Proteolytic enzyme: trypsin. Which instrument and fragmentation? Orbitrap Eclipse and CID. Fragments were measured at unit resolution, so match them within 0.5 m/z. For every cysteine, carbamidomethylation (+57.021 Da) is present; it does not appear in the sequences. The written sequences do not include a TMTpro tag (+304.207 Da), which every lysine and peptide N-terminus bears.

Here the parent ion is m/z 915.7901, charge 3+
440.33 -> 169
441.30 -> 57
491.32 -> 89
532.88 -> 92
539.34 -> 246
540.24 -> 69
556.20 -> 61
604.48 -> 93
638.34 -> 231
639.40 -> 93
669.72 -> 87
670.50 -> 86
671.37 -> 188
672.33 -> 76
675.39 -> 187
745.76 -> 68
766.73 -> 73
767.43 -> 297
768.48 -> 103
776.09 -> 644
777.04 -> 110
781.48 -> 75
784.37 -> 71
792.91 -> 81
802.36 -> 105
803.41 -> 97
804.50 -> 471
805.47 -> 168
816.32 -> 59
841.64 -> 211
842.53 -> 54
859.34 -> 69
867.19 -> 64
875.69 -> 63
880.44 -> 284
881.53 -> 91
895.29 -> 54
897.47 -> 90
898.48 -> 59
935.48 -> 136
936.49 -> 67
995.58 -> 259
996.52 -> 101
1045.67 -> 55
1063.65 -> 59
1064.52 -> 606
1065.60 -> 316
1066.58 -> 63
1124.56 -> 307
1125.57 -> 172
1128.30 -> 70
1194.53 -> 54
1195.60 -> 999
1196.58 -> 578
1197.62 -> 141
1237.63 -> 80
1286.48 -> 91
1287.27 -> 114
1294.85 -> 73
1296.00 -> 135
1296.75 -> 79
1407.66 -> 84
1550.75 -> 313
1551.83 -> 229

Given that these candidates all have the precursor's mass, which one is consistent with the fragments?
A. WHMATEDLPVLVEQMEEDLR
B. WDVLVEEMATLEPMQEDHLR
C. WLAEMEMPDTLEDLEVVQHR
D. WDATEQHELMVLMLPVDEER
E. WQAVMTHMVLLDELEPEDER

C, WLAEMEMPDTLEDLEVVQHR.

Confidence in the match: 0.99
Peak labels: y3 = 440.33, y3 iso1 = 441.30, b1 = 491.32, b6^2+ = 532.88, y4 = 539.34, y4 iso1 = 540.24, b2 or y15^3+ = 604.48, y5 = 638.34, y5 iso1 = 639.40, y11^2+ = 669.72, b3 = 675.39, b10-H2O^2+ = 745.76, y6 = 767.43, y6 iso1 = 768.48, y13^2+ = 776.09, b11-H2O^2+ = 802.36, b4 = 804.50, b4 iso1 = 805.47, y14^2+ = 841.64, y7 = 880.44, y7 iso1 = 881.53, b5 = 935.48, b5 iso1 = 936.49, y8 = 995.58, y8 iso1 = 996.52, b15-H2O^2+ = 1045.67, b6 = 1064.52, b6 iso1 = 1065.60, y9 = 1124.56, y9 iso1 = 1125.57, y19^2+ = 1128.30, b7 = 1195.60, b7 iso1 = 1196.58, y10 = 1237.63, b19^2+ = 1286.48, b9 = 1407.66, y13 = 1550.75, y13 iso1 = 1551.83